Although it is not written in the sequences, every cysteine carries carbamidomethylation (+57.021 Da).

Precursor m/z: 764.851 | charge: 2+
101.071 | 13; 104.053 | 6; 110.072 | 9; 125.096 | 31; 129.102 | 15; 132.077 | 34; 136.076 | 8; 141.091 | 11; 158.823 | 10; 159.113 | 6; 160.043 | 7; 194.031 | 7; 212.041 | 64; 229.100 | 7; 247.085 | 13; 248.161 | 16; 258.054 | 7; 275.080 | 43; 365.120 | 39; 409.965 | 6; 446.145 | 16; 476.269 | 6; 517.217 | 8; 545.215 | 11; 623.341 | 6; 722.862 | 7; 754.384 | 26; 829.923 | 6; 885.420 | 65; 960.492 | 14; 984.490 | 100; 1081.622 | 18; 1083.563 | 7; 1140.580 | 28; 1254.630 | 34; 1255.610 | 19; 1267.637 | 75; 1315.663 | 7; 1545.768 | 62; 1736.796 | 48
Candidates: {"NCNGVVMMFDITK": "very high, 99%"}
Bonds covered: 9 of 12
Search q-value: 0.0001
Protein: Rab-like protein 6 (RABL6, Q3YEC7)
Location: 139-151
Protein's organism: Homo sapiens
Neutral mass: 1527.687 Da
Assigned peaks: 104.053 -> imm(M) | 129.102 -> y1-H2O | 247.085 -> a2 | 248.161 -> y2 | 258.054 -> b2-NH3 | 275.080 -> b2 | 446.145 -> b4 | 476.269 -> y4 | 517.217 -> a5 | 545.215 -> b5 | 623.341 -> y5 | 754.384 -> y6 | 885.420 -> y7 | 984.490 -> y8 | 1083.563 -> y9 | 1140.580 -> y10 | 1254.630 -> y11

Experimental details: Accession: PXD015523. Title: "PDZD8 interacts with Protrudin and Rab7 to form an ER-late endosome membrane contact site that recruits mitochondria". Material from Homo sapiens was analysed. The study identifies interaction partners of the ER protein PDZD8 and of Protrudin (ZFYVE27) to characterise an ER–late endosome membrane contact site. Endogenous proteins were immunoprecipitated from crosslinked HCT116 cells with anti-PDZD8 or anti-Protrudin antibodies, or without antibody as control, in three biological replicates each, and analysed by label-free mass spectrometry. Recorded for this sample: strain: HCT116; material: cells; treatment: DSP crosslinking; extract: immunoprecipitation, on-bead tryptic digest. Protease: trypsin. The data come from Q Exactive Plus. Fragment m/z values are singly charged equivalents where a charge could be assigned, and as recorded otherwise.